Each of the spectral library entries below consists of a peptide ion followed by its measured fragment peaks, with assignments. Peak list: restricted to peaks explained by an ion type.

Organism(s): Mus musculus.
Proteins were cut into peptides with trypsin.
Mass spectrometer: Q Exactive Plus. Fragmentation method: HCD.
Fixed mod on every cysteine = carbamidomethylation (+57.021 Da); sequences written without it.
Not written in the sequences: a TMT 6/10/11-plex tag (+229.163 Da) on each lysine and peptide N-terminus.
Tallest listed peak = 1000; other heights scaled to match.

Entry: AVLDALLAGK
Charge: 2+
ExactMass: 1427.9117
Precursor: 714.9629
peak_mz: [230.170, 273.212, 298.212, 300.155, 301.207, 372.280, 376.276, 400.276, 433.297, 485.366, 504.334, 513.360, 617.418, 628.387, 699.424, 705.957, 706.458, 730.503, 784.514, 801.539, 812.507, 916.568, 925.589, 996.629, 1029.650, 1128.714]
height: [1000, 203, 30, 39, 595, 129, 184, 443, 350, 31, 328, 152, 237, 621, 348, 31, 40, 109, 43, 275, 324, 108, 138, 82, 101, 48]
label: ["tag ion", "a(1)", "internal ALL", "internal LDA", "b(1)", "a(2)", "y(1)", "b(2)", "y(2)", "a(3)", "y(3)", "b(3)", "y(4)", "b(4)", "b(5)", "precursor-H2O²⁺", "precursor-H2O²⁺ M+1", "y(5)", "y(6)-NH3", "y(6)", "b(6)", "y(7)", "b(7)", "b(8)", "y(8)", "y(9)"]
Confidence in the match: 99%